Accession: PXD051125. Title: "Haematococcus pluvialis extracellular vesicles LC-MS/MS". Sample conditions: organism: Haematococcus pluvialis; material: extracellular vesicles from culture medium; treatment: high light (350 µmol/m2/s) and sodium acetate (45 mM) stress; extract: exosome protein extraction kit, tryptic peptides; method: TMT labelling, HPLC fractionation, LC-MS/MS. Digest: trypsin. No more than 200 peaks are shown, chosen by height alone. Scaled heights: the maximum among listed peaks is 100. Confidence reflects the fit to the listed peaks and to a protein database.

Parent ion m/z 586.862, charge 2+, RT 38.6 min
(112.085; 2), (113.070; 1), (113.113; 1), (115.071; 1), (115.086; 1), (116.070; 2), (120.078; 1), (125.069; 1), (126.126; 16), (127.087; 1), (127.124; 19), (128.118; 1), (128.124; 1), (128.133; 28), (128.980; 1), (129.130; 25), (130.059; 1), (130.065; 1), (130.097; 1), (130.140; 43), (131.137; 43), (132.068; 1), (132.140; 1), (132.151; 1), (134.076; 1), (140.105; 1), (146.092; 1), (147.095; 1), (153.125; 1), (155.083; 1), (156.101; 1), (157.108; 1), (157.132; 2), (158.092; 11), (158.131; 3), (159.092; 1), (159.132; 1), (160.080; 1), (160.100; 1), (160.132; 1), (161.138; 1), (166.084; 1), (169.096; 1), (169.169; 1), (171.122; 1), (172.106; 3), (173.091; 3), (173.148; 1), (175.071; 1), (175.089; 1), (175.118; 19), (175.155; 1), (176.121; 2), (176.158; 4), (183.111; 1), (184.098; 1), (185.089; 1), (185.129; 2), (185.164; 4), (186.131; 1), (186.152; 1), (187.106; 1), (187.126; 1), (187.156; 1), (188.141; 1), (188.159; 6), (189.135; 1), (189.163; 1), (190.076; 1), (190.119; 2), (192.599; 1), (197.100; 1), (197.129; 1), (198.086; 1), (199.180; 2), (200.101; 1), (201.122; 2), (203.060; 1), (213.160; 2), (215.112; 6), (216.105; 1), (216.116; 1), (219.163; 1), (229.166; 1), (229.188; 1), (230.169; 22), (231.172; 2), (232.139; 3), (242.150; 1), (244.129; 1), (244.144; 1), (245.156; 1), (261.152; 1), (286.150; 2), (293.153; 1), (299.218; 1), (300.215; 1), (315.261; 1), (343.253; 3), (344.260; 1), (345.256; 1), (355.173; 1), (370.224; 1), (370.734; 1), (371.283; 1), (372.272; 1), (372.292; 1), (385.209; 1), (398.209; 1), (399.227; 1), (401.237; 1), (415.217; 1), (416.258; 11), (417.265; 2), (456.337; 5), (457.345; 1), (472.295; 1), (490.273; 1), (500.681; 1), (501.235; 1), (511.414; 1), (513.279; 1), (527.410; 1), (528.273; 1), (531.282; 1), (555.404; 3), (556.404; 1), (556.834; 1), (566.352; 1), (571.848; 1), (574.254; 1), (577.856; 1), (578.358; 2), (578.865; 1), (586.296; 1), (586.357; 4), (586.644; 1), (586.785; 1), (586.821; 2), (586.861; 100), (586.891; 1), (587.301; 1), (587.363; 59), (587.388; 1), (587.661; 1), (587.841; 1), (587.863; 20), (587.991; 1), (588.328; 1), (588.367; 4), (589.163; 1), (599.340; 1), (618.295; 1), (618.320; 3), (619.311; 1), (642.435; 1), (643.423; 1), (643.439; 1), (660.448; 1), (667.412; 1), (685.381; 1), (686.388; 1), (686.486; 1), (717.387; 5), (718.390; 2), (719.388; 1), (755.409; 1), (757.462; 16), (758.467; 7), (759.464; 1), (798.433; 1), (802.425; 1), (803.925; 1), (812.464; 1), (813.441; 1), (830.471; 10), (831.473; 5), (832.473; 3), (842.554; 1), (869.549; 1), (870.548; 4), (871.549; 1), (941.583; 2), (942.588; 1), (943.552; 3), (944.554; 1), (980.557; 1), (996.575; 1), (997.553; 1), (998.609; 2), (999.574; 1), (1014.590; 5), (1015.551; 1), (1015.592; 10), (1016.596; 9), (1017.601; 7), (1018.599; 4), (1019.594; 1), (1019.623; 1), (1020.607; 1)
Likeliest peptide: [+229.1629]-ILVSDIAGR (99%)
Molecular formula: C49[13C]4H94N13[15N]O15
Monoisotopic mass: 1171.7128 Da
Bond coverage: 8 of 8
Precursor neutral mass: 1171.709 Da
Residues the ladder does not order: none
Fragment matches:
immonium R-NH3: 112.085
reporter: 126.126
reporter: 127.124
reporter: 128.124
reporter: 128.133
reporter: 129.130
reporter: 130.140
reporter: 131.137
reporter 13C: 132.140
y1-H2O: 157.108
IA-CO internal: 157.132
y1-NH3: 158.092
VS-H2O internal: 169.096
y1: 175.118
y1 13C: 176.121
IA internal: 185.129
LV-CO internal: 185.164
VS internal: 187.106
LV internal: 213.160
y2-NH3: 215.112
y2-NH3 13C: 216.116
tag ion: 230.169
tag ion 13C: 231.172
y2: 232.139
IAG internal: 242.150
y3-NH3: 286.150
a1: 315.261
b1: 343.253
LVSD internal: 415.217
y4: 416.258
y4 13C: 417.265
b2: 456.337
y5-H2O: 513.279
a3: 527.410
y5: 531.282
b3: 555.404
b3 13C: 556.404
prec-H2O 2+: 577.856
prec 2+: 586.861
prec 2+ 13C: 587.363
y6: 618.320
b4: 642.435
y7: 717.387
y7 13C: 718.390
y7 13C2: 719.388
b5: 757.462
b5 13C: 758.467
b5 13C2: 759.464
y8-H2O: 812.464
y8-NH3: 813.441
y8: 830.471
y8 13C: 831.473
y8 13C2: 832.473
a6: 842.554
b6: 870.548
b6 13C: 871.549
b7: 941.583
b7 13C: 942.588
b8: 998.609